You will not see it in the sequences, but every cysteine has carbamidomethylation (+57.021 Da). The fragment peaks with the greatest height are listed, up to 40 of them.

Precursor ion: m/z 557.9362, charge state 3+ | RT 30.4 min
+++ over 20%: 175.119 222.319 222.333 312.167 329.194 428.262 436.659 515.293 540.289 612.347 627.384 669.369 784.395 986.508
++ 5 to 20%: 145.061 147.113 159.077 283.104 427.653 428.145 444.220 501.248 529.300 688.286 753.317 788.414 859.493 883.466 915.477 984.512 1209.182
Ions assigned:
145.061  b2
175.119  y1
312.167  y3-NH3
329.194  y3
428.145  b5-NH3
428.262  y4
515.293  y5
612.347  y6
669.369  y7
688.286  b7
784.395  y8
883.466  y9
984.512  y10
First choice: SGEGNDKTVDGPSVGPR
Confidence in the match: confident
PTMs: none
Theoretical neutral mass: 1670.7860 Da
Explained intensity: 56%
Protein's organism: Cajanus cajan

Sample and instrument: Derived from Cajanus cajan. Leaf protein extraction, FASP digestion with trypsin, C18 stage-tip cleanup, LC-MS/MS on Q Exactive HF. The sample: material: leaf. Protease for the digest: trypsin. Instrument: Q Exactive HF.